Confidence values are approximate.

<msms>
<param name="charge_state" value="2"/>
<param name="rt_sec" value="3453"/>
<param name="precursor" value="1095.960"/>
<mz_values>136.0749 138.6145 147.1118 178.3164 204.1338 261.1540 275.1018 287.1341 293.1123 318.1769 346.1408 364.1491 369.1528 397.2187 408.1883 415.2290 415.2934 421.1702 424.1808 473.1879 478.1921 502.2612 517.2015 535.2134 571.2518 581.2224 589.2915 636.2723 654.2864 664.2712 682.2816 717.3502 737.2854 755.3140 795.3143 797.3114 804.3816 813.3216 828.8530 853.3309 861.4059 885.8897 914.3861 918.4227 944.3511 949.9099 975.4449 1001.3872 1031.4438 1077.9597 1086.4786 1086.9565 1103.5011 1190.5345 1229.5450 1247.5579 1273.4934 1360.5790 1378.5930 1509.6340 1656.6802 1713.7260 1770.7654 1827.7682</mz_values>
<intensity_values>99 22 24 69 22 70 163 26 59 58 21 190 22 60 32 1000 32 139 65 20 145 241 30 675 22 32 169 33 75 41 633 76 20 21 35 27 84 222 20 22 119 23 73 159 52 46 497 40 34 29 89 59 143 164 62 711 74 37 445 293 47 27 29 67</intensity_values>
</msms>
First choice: [+42.0106]-SYAGGGFMMGSQGGGSQSSPGGGK
Match probability: 99%
Competing matches: none close
Modifications: acetylation on the N-terminus
Monoisotopic mass: 2189.9106 Da
Matched intensity: 93%
Backbone bonds with an ion: 23 of 23
Neutral mass: 2189.905 Da
Fragment annotation:
ion	m/z
y1 +K	147.11
y2 +G	204.13
y3 +G	261.15
y4 +G	318.18
y5 +P	415.23
y6 +S	502.26
y7 +S	589.29
y8 +Q	717.35
y9 +S	804.38
y10 +G	861.41
y11 +G	918.42
y12 +G	975.44
y13 +Q	1103.50
y14 +S	1190.53
y15 +G	1247.56
y16 +M	1378.59
y17 +M	1509.63
y17 2+	755.31
y18 2+ +F	828.85
y19 +G	1713.73
y20 +G	1770.77
y21 +G	1827.77
y21 2+	914.39
y22 2+ +A	949.91
y23 2+ +Y	1031.44
b2 +[+42.0106]-SY	293.11
b3 +A	364.15
b4 +G	421.17
b5 +G	478.19
b6 +G	535.21
b7 +F	682.28
b8 +M	813.32
b9 +M	944.35
b10 +G	1001.39
b13 +SQG	1273.49
y13-NH3	1086.48
y15-H2O	1229.55
y16-H2O	1360.58
b2-H2O	275.10
b3-H2O	346.14
b6-H2O	517.20
b7-H2O	664.27
b8-H2O	795.31
a7	654.29
prec-H2O 2+	1086.96
immonium Y	136.07

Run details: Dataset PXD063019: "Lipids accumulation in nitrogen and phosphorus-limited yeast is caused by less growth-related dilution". The study covers Yarrowia lipolytica and Rhodotorula toruloides. Conditions of this sample: strain: IFO0880; material: cells; method: label-free data-dependent acquisition, Orbitrap Fusion Lumos. The peptides come from proteins digested with trypsin. Fragmentation technique: HCD.